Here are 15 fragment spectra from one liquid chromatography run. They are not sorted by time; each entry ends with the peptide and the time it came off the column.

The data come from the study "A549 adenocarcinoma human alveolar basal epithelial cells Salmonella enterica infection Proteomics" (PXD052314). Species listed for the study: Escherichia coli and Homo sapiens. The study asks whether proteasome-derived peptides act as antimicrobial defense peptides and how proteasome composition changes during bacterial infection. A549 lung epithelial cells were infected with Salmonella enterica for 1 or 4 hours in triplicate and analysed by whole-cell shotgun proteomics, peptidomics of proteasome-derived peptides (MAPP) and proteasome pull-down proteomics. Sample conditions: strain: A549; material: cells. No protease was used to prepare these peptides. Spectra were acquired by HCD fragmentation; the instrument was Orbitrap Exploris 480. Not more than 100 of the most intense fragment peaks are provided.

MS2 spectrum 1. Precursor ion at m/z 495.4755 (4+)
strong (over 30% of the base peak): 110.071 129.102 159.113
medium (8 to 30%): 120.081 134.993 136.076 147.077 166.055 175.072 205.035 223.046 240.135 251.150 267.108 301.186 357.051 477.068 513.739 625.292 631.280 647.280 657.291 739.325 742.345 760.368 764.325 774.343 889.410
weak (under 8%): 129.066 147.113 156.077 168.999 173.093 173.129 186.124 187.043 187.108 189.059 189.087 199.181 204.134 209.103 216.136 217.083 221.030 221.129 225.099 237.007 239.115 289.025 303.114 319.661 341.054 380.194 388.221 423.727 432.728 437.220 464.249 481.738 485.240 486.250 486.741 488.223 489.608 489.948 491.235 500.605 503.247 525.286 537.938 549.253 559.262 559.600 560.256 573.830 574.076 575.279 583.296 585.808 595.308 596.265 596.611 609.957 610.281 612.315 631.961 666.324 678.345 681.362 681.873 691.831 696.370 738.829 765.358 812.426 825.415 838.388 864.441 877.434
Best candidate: SSEKAYSEAHEISKEHM[Oxidation]
How sure: 99%
Fragment matches:
110.071,imm. H
136.076,imm. Y
147.077,a(2)
166.055,y(1)
175.072,b(2)
239.115,y(2)-64
303.114,y(2)
380.194,internal HEI
481.738,y(8)-64(2+)
485.240,b(5)-18
503.247,b(5)
513.739,y(8)(2+)
549.253,y(9)(2+)
559.262,y(14)(3+)
559.600,b(15)(3+)
560.256,y(4)
625.292,y(11)-64(2+)
631.280,y(16)(3+)
647.280,y(5)
657.291,y(11)(2+)
696.370,y(6)-64
738.829,y(12)(2+)
739.325,y(12)(2+) isotope
742.345,y(6)-18
760.368,y(6)
765.358,b(14)-18(2+)
774.343,y(13)(2+)
825.415,y(7)-64
838.388,y(14)(2+)
889.410,y(7)
tR = 19.0 min

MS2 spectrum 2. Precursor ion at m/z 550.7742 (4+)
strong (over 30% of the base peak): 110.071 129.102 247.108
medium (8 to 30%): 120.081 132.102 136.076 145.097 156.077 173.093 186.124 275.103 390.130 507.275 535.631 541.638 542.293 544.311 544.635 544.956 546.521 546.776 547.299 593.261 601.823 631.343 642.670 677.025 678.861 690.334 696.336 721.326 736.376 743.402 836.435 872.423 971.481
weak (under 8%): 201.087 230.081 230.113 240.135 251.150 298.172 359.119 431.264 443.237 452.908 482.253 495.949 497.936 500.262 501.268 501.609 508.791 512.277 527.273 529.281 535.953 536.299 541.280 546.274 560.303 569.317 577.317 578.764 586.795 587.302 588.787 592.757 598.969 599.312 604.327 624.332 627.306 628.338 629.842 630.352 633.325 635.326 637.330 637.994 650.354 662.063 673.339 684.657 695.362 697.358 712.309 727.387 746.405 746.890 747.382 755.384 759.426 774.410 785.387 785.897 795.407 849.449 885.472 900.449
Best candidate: [Gln->pyro-Glu]-QYDSTHGKFHGTVKAENGKL
How sure: 99%
Fragment matches:
110.071,imm. H
120.081,imm. F
132.102,y(1)
136.076,imm. Y
247.108,a(2)
275.103,b(2)
390.130,b(3)
431.264,y(4)
482.253,y(18)(4+)
495.949,y(14)(3+)
508.791,y(10)(2+)
541.638,y(15)(3+)
542.293,y(5)-18
546.274,precursor-18(4+)
546.521,precursor-17(4+)
546.776,precursor-17(4+) isotope
560.303,y(5)
577.317,y(11)(2+)
592.757,b(10)(2+)
593.261,b(10)(2+) isotope
604.327,y(17)(3+)
631.343,y(6)
642.670,y(18)(3+)
690.334,b(19)(3+)
712.309,b(13)-18(2+)
721.326,b(13)(2+)
743.402,y(14)(2+)
759.426,y(7)
785.387,b(14)(2+)
tR = 29.1 min

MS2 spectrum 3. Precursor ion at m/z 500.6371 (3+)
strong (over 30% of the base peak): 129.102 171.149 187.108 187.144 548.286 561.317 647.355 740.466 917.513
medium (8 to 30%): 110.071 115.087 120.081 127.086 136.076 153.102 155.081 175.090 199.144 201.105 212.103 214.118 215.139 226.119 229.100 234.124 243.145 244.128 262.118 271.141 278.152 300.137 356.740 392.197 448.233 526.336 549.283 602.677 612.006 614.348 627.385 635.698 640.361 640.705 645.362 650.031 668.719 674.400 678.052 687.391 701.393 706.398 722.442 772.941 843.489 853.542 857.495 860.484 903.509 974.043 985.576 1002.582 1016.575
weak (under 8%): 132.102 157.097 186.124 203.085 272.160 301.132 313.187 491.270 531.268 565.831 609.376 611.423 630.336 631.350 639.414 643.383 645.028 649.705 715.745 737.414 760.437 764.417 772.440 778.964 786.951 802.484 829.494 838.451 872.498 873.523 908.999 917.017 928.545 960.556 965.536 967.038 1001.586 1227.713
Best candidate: TLGVKQLIVGVNKM
How sure: 99%
Fragment matches:
187.144,a(2)
215.139,b(2)
271.141,internal GVN
272.160,b(3)
278.152,y(2)
392.197,y(3)
491.270,y(4)
531.268,y(5)-17
548.286,y(5)
609.376,b(6)-18
627.385,b(6)
630.336,y(6)-17
643.383,y(12)(2+)
647.355,y(6)
740.466,b(7)
760.437,y(7)
853.542,b(8)
873.523,y(8)
1001.586,y(9)
tR = 60.2 min

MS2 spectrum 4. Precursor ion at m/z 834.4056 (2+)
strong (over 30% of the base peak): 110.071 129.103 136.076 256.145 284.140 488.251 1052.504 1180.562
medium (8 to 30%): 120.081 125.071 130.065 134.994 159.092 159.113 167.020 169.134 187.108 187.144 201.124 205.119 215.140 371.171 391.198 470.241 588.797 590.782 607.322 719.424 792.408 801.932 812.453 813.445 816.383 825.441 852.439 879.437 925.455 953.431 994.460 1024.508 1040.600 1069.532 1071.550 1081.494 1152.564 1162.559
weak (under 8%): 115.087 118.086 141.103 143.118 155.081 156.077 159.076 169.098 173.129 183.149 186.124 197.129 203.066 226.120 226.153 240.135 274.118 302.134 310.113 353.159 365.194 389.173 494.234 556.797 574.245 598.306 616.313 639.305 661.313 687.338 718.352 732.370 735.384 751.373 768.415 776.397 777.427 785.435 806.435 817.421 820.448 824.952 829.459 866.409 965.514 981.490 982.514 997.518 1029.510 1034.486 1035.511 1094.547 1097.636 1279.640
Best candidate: VSDSGQLEHVQPWSV
How sure: 99%
Fragment matches:
110.071,imm. H
118.086,y(1)
159.092,imm. W
159.113,a(2)
169.098,b(2)-18
187.108,b(2)
205.119,y(2)
302.134,b(3)
353.159,internal PWS-18
365.194,internal HVQ
371.171,internal PWS
389.173,b(4)
391.198,y(3)
470.241,y(4)-18
488.251,y(4)
494.234,internal EHVQ
574.245,b(6)
590.782,b(11)(2+)
598.306,y(5)-18
616.313,y(5)
639.305,b(12)(2+)
687.338,b(7)
816.383,b(8)
852.439,y(7)
953.431,b(9)
981.490,y(8)
1024.508,a(10)
1034.486,b(10)-18
1052.504,b(10)
1094.547,y(9)
1152.564,a(11)
1162.559,b(11)-18
1180.562,b(11)
1279.640,y(11)
tR = 57.4 min

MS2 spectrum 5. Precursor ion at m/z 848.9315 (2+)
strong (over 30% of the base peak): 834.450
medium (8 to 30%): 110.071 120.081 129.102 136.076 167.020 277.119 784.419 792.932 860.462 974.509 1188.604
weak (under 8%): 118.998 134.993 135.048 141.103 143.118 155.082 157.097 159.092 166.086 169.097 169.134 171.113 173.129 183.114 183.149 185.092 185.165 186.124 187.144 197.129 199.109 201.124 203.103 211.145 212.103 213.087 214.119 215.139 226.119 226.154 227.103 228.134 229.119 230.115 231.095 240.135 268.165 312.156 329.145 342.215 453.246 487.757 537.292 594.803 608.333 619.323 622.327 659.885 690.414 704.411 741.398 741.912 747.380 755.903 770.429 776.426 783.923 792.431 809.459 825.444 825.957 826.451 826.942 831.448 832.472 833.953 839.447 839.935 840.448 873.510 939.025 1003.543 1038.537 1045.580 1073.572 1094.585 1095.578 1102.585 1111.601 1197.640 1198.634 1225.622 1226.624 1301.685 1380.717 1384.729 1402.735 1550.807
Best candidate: SLRFDGALNVDLTEF
How sure: 99%
Fragment matches:
120.081,imm. F
166.086,y(1)
173.129,a(2)
183.114,b(2)-18
201.124,b(2)
277.119,y(2)-18
329.145,internal NVD
487.757,b(9)(2+)
537.292,b(10)(2+)
594.803,b(11)(2+)
619.323,b(5)
747.380,b(7)
832.472,a(8)
860.462,b(8)
974.509,b(9)
1045.580,a(10)
1073.572,b(10)
1188.604,b(11)
1301.685,b(12)
1384.729,b(13)-18
1402.735,b(13)
tR = 86.0 min

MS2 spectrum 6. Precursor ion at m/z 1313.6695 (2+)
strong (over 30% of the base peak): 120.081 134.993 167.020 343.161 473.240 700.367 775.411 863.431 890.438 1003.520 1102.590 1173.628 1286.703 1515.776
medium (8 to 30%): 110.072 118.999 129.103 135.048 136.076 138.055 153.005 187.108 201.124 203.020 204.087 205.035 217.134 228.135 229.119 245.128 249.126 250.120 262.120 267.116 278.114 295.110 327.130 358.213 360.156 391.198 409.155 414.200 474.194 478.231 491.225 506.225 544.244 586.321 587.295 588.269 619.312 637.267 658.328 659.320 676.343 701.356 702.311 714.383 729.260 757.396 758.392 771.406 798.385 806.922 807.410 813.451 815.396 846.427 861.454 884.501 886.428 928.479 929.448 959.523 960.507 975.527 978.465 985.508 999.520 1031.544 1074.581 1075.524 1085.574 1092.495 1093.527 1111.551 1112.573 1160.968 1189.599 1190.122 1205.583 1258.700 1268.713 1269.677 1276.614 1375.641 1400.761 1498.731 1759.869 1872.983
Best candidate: AAFNSGKVDIVAINDPFIDLNYMV
How sure: 99%
Fragment matches:
120.081,imm. F
136.076,imm. Y
201.124,internal DI-28
217.134,internal PF-28
228.135,internal IN
229.119,internal DI
245.128,internal PF
249.126,y(2)
250.120,internal NY-28
262.120,internal FN
267.116,internal YM-28
278.114,internal NY
295.110,internal YM
327.130,internal NDP
343.161,internal IND
358.213,internal PFI
360.156,internal DPF
391.198,internal LNY
409.155,internal NYM
414.200,internal AIND
473.240,internal DPFI
474.194,b(5)-17
491.225,b(5)
506.225,internal DLNY
586.321,internal PFIDL
658.328,b(7)-18
659.320,b(7)-17
676.343,b(7)
700.367,internal PFIDLN
757.396,b(8)-18
758.392,b(15)(2+)
775.411,b(8)
806.922,b(16)(2+)
890.438,b(9)
928.479,b(18)-17(2+)
975.527,a(10)
985.508,b(10)-18
1003.520,b(10)
1031.544,y(18)-17(2+)
1085.574,b(11)-17
1093.527,y(9)-18
1102.590,b(11)
1111.551,y(9)
1173.628,b(12)
1189.599,b(22)(2+)
1268.713,b(13)-18
1269.677,b(13)-17
1286.703,b(13)
1400.761,b(14)
1515.776,b(15)
1872.983,b(18)
tR = 102.6 min

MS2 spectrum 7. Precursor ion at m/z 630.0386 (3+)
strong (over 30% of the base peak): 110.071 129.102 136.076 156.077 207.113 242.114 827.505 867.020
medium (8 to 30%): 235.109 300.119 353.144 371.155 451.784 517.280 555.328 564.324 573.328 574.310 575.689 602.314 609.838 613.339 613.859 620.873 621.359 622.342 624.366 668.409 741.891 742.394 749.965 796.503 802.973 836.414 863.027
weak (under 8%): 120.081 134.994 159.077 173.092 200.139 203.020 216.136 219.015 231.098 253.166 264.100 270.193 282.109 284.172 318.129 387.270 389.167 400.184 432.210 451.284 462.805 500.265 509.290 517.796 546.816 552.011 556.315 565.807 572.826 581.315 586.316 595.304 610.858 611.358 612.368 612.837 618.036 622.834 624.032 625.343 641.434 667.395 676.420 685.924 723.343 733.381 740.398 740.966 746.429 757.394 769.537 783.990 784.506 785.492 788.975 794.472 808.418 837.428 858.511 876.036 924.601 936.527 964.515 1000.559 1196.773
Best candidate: YASSKDAIKKKLTGIKH
How sure: 99%
Fragment matches:
110.071,imm. H
136.076,imm. Y
156.077,y(1)
159.077,internal AS
207.113,a(2)
216.136,internal SK
235.109,b(2)
284.172,y(2)
462.805,y(8)(2+)
555.328,y(5)
575.689,y(16)(3+)
610.858,b(11)(2+)
611.358,b(11)(2+) isotope
624.032,precursor-18(3+)
624.366,precursor-17(3+)
667.395,b(12)(2+)
668.409,y(6)
676.420,y(12)(2+)
723.343,b(7)
746.429,b(14)(2+)
783.990,y(14)(2+)
794.472,b(15)-17(2+)
796.503,y(7)
802.973,b(15)(2+)
808.418,a(8)
827.505,y(15)(2+)
836.414,b(8)
858.511,b(16)-17(2+)
863.027,y(16)(2+)
867.020,b(16)(2+)
924.601,y(8)
964.515,b(9)
tR = 22.9 min

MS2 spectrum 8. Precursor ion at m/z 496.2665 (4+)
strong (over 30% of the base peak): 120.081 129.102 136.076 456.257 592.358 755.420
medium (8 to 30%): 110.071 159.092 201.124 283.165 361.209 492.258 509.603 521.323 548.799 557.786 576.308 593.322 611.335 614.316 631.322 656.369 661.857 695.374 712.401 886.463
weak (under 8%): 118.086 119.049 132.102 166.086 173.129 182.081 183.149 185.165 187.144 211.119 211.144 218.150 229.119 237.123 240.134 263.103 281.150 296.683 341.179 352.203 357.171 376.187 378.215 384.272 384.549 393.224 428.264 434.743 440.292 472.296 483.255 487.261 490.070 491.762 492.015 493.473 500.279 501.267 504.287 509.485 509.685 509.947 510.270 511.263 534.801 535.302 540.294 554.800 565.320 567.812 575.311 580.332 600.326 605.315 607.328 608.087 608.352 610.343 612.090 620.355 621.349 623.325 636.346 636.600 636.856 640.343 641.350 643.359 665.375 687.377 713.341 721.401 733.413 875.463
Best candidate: ARLDHKFDLMYAKRAF
How sure: 99%
Fragment matches:
110.071,imm. H
120.081,imm. F
136.076,imm. Y
166.086,y(1)
201.124,internal LD-28
211.119,b(2)-17
229.119,internal LD
237.123,y(2)
263.103,internal FD
296.683,y(5)(2+)
352.203,b(6)-18(2+)
361.209,b(6)(2+)
376.187,internal FDL
378.215,y(6)(2+)
393.224,y(3)
428.264,a(4)
434.743,b(7)(2+)
456.257,b(4)
483.255,b(8)-18(2+)
491.762,precursor-18(4+)
492.015,precursor-17(4+)
492.258,b(8)(2+)
500.279,y(8)(2+)
504.287,y(4)-17
509.603,y(12)(3+)
521.323,y(4)
540.294,b(9)-17(2+)
548.799,b(9)(2+)
557.786,y(9)(2+)
565.320,a(5)
575.311,b(5)-18
592.358,y(5)
593.322,b(5)
605.315,b(10)-18(2+)
614.316,b(10)(2+)
631.322,y(10)(2+)
695.374,y(11)(2+)
721.401,b(6)
755.420,y(6)
886.463,y(7)
tR = 47.8 min

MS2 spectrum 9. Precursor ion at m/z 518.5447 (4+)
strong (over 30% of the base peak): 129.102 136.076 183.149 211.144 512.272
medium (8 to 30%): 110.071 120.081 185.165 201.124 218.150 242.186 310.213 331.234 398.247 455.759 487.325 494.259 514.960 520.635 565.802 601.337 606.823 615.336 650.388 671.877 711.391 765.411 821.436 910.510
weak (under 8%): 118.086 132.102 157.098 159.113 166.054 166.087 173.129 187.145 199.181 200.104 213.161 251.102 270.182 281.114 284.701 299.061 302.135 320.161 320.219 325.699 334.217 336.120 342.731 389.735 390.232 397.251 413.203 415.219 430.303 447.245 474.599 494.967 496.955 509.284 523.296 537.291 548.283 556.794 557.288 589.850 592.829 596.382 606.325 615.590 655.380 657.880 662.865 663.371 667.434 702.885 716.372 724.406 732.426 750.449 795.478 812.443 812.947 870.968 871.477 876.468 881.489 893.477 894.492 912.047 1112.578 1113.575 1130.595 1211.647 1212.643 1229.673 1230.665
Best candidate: PLVSDPKRTIAQDYGVLKA
How sure: 99%
Fragment matches:
129.102,internal GV-28
136.076,imm. Y
157.098,internal GV
183.149,a(2)
185.165,internal LV-28
200.104,internal AQ
201.124,y(2)-17
211.144,b(2)
213.161,internal LV
218.150,y(2)
242.186,internal LK
270.182,internal GVL
302.135,internal VSD
310.213,b(3)
320.161,internal YGV
325.699,y(6)(2+)
331.234,y(3)
336.120,internal DYG
415.219,internal LVSD
430.303,y(4)
447.245,y(8)(2+)
474.599,b(13)(3+)
487.325,y(5)
494.259,b(5)-18
512.272,b(5)
520.635,y(14)(3+)
589.850,b(11)(2+)
650.388,y(6)
702.885,b(13)-17(2+)
711.391,b(13)(2+)
765.411,y(7)
821.436,b(15)(2+)
870.968,b(16)(2+)
871.477,b(16)(2+) isotope
893.477,y(8)
tR = 52.3 min

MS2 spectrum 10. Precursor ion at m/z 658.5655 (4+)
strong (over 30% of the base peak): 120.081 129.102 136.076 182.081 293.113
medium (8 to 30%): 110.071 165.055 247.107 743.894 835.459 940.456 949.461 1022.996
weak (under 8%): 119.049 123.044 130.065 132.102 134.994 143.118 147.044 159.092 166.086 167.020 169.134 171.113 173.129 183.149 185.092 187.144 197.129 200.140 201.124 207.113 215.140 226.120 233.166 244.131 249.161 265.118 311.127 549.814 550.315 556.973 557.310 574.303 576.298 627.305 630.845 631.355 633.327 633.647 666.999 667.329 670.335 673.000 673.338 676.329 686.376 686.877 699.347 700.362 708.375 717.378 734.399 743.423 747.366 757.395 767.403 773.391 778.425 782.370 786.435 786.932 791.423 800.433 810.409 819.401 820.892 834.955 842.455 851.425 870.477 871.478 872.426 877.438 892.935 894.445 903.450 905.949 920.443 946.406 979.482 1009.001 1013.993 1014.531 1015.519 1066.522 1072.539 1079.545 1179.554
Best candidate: KDVCKNYQEAKDAFLGSFLYEY
How sure: 99%
Fragment matches:
120.081,imm. F
136.076,imm. Y
143.118,internal LG-28
171.113,internal LG
182.081,y(1)
200.140,internal AK
226.120,b(2)-18
244.131,b(2)
293.113,y(2)-18
311.127,y(2)
574.303,b(5)
670.335,b(6)-18
747.366,b(13)(2+)
820.892,b(14)(2+)
851.425,b(7)
877.438,b(15)(2+)
905.949,b(16)(2+)
940.456,b(17)-18(2+)
949.461,b(17)(2+)
979.482,b(8)
1013.993,b(18)-18(2+)
1022.996,b(18)(2+)
1079.545,b(19)(2+)
1179.554,b(10)
tR = 75.1 min

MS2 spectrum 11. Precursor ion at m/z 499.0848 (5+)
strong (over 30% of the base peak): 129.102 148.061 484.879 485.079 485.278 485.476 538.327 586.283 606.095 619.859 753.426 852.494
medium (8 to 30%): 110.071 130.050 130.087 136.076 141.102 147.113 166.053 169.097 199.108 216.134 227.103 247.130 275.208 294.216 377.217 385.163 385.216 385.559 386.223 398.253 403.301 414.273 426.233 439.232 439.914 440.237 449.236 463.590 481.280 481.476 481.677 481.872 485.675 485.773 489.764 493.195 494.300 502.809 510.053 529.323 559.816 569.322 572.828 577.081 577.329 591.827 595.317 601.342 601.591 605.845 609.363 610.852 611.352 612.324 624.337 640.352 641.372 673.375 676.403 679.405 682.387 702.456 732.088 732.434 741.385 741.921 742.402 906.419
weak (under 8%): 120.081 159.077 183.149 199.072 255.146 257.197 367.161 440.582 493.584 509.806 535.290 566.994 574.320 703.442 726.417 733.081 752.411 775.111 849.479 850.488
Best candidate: APESAPLKSKMIYASSKDAIKKK
How sure: 99%
Fragment matches:
129.102,y(1)-18
130.087,y(1)-17
136.076,imm. Y
141.102,a(2)
147.113,y(1)
169.097,b(2)
257.197,y(2)-18
275.208,y(2)
294.216,y(5)(2+)
367.161,b(4)-18
403.301,y(3)
484.879,y(22)(5+)
485.079,y(22)(5+) isotope
485.278,y(22)(5+) 2nd isotope
485.476,y(22)(5+) 3rd isotope
494.300,y(9)-17(2+)
502.809,y(9)(2+)
529.323,y(10)-18(2+)
538.327,y(10)(2+)
609.363,y(16)(3+)
610.852,y(11)-18(2+)
611.352,y(11)-17(2+)
619.859,y(11)(2+)
676.403,y(12)(2+)
679.405,y(18)(3+)
702.456,y(6)
732.088,y(20)(3+)
741.921,y(13)(2+)
775.111,y(21)(3+)
849.479,y(15)(2+)
tR = 28.9 min

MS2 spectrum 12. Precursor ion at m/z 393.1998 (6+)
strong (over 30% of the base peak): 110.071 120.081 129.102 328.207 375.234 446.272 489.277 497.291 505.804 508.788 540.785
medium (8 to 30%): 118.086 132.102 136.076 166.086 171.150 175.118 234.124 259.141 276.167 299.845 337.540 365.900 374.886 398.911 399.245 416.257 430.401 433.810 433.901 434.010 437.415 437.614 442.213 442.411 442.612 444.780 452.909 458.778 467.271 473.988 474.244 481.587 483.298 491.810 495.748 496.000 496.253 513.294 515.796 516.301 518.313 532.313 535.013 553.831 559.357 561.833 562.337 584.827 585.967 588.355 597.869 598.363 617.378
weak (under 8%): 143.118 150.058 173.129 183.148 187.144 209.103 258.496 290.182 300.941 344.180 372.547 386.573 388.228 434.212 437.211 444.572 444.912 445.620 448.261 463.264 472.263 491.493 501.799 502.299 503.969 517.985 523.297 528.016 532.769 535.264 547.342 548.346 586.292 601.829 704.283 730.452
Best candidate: LNFSHGTHEYHAETIKNVRT
How sure: 99%
Fragment matches:
110.071,imm. H
120.081,imm. F
136.076,imm. Y
259.141,y(2)-17
276.167,y(2)
344.180,internal ETI
375.234,y(3)
416.257,y(7)(2+)
444.572,y(11)(3+)
472.263,y(8)-17(2+)
489.277,y(4)
516.301,y(9)(2+)
584.827,y(10)(2+)
585.967,y(15)(3+)
617.378,y(5)
730.452,y(6)
tR = 31.1 min

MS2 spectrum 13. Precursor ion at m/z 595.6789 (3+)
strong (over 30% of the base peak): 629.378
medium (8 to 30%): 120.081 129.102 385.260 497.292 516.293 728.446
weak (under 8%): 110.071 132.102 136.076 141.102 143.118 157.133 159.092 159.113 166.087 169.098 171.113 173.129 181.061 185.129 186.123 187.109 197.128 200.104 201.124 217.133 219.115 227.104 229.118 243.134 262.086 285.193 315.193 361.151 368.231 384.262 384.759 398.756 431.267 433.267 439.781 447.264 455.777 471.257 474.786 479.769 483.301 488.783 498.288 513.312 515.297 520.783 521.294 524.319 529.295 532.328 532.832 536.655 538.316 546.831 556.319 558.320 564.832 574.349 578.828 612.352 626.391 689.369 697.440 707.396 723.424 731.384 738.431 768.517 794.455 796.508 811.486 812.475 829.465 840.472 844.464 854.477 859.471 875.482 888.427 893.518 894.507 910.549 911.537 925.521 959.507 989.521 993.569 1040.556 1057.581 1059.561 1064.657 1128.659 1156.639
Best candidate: DLRKLAVNM[Oxidation]VPFPRL
How sure: 99%
Fragment matches:
120.081,imm. F
132.102,y(1)
143.118,internal AV-28
157.133,internal LA-28
171.113,internal AV
185.129,internal LA
197.128,internal VP
201.124,a(2)
229.118,b(2)
262.086,internal NM[Oxidation]
315.193,y(5)(2+)
361.151,internal VNM[Oxidation]
368.231,y(3)-17
385.260,y(3)
398.756,b(7)(2+)
447.264,b(8)-17(2+)
455.777,b(8)(2+)
513.312,b(4)
515.297,y(4)-17
520.783,b(9)-17(2+)
529.295,b(9)(2+)
532.328,y(4)
574.349,precursor-64(3+)
578.828,b(10)(2+)
612.352,y(5)-17
626.391,b(5)
629.378,y(5)
697.440,b(6)
728.446,y(6)
796.508,b(7)
811.486,y(7)-64
875.482,y(7)
893.518,b(8)-17
910.549,b(8)
925.521,y(8)-64
989.521,y(8)
1040.556,b(9)-17
1057.581,b(9)
1128.659,a(10)
1156.639,b(10)
tR = 68.9 min

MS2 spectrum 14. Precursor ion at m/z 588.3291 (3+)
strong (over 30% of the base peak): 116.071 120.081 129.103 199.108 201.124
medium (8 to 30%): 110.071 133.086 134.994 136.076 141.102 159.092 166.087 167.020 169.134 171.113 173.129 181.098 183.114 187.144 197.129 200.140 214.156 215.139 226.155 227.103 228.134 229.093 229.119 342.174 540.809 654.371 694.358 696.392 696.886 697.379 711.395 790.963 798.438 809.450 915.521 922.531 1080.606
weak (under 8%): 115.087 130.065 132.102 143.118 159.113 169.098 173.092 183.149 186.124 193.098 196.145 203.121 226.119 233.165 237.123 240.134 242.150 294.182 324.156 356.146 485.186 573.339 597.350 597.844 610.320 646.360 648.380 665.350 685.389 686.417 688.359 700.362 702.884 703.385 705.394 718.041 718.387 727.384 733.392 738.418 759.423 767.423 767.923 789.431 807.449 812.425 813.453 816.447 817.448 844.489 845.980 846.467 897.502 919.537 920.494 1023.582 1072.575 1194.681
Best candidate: DLINNLGTIAKSGTKAF
How sure: 99%
Fragment matches:
120.081,imm. F
166.087,y(1)
183.114,y(3)(2+)
201.124,a(2)
229.119,b(2)
237.123,y(2)
540.809,y(11)(2+)
597.350,y(12)(2+)
610.320,y(6)
654.371,y(13)(2+)
665.350,b(6)-18
702.884,y(14)-17(2+)
703.385,y(14)-17(2+) isotope
711.395,y(14)(2+)
738.418,y(7)
759.423,y(15)-17(2+)
767.923,y(15)(2+)
809.450,y(8)
922.531,y(9)
1023.582,y(10)
1080.606,y(11)
tR = 73.9 min

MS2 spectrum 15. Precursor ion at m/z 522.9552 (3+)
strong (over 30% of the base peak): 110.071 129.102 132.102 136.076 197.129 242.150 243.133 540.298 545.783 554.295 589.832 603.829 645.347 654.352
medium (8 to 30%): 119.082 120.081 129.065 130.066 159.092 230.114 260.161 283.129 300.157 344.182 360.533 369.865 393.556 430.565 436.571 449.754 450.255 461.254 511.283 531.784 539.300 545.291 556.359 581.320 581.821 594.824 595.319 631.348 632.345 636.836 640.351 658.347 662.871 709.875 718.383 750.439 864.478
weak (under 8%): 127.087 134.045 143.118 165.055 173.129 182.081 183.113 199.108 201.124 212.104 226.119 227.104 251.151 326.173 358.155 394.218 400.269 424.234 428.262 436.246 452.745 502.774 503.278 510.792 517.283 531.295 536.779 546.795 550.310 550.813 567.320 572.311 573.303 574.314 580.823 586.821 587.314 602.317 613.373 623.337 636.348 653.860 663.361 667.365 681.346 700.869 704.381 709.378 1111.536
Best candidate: RGTLKGHNGWVTQI
How sure: 99%
Fragment matches:
110.071,imm. H
132.102,y(1)
159.092,imm. W
173.129,internal VT-28
183.113,internal VT-18
201.124,internal VT
212.104,internal TQ-18
230.114,internal TQ
242.150,y(2)-18
243.133,y(2)-17
260.161,y(2)
344.182,y(3)-17
400.269,a(4)
424.234,b(8)-17(2+)
428.262,b(4)
452.745,b(9)-17(2+)
461.254,b(9)(2+)
517.283,precursor-17(3+)
545.291,b(10)-18(2+)
545.783,b(10)-17(2+)
554.295,b(10)(2+)
556.359,b(5)
594.824,b(11)-18(2+)
595.319,b(11)-17(2+)
603.829,b(11)(2+)
613.373,b(6)
645.347,b(12)-18(2+)
654.352,b(12)(2+)
709.378,b(13)-18(2+)
709.875,b(13)-17(2+)
718.383,b(13)(2+)
750.439,b(7)
864.478,b(8)
tR = 37.8 min